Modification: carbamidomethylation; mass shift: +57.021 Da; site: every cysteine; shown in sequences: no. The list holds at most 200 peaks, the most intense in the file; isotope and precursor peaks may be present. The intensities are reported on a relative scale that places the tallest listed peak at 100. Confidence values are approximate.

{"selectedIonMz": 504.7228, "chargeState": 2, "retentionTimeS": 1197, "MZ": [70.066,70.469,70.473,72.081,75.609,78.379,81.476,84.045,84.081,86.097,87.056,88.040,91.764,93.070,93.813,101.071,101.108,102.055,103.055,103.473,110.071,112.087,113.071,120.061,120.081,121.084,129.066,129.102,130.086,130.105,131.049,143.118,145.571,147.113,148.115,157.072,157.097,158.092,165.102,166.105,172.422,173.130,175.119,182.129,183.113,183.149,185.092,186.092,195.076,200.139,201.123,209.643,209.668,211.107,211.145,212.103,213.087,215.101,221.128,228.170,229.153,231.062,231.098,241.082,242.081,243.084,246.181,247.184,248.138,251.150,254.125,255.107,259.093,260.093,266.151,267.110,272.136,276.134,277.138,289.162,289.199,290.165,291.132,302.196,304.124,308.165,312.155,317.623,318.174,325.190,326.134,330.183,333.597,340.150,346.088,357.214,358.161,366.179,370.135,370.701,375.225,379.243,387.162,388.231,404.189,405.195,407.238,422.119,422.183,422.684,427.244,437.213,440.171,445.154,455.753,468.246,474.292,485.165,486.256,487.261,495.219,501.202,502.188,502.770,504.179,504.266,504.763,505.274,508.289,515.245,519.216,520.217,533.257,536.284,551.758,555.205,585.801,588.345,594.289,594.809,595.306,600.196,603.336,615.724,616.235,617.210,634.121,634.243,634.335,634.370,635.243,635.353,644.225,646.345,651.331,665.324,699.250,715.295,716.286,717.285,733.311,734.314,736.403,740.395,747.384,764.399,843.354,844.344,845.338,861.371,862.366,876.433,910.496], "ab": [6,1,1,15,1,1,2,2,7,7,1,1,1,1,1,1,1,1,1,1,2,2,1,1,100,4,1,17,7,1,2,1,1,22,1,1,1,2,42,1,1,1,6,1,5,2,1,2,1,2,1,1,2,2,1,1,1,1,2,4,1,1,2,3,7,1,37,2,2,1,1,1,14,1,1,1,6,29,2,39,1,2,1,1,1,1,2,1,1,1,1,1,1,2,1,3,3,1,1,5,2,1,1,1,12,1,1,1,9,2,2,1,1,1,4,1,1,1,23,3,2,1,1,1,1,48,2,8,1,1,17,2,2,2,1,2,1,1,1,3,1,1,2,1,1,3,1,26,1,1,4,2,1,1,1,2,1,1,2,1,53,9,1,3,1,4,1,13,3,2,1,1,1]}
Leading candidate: FQVDDDNR
Reliability: 99%
Mods: none
Elemental formula: C41H61N13O17
Calculated monoisotopic mass: 1007.4308 Da
Precursor error: +0.2 ppm
Matched intensity: 49%
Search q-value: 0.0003
Neutral mass: 1007.431 Da
Order not shown by the fragments: none
Marked peaks: immonium V (72.081), immonium Q-NH3 (84.045), immonium N (87.056), immonium D (88.040), immonium Q (101.071), immonium R-NH3 (112.087), immonium F (120.081), immonium F iso1 (121.084), y1-NH3 (158.092), y1 (175.119), internal VD (215.101), internal DD (231.062), a2 (248.138), y2-NH3 (272.136), b2 (276.134), b2 iso1 (277.138), y2 (289.162), y2 iso1 (290.165), y5^2 (317.623), internal DDD (346.088), y3-NH3 (387.162), y3 (404.189), y3 iso1 (405.195), y7-H2O^2 (422.183), y7-H2O^2 iso1 (422.684), internal VDDD (445.154), y4-H2O (501.202), y4-NH3 (502.188), y4 (519.216), y4 iso1 (520.217), y5-H2O (616.235), y5-NH3 (617.210), y5 (634.243), y5 iso1 (635.243), y6-H2O (715.295), y6-NH3 (716.286), y6-NH3 iso1 (717.285), y6 (733.311), y6 iso1 (734.314), y7-H2O (843.354), y7-NH3 (844.344), y7 (861.371)
Further peaks fit a co-eluting peptide: VGLHEVEVK (2+, m/z 505.29): y1 (147.113), b2 (157.097), y2 (246.181), y3 (375.225), b4 (407.238), y4 (474.292), b5 (536.284), y5 (603.336), b6 (635.353), y6 (740.395), b7 (764.399), y8 (910.496)

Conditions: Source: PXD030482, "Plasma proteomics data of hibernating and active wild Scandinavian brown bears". Sample organism: Ursus arctos arctos. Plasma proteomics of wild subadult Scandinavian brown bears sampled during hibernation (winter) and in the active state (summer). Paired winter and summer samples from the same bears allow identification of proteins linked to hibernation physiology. Proteins were digested with trypsin. Mass spectrometer Q Exactive HF, fragmentation HCD.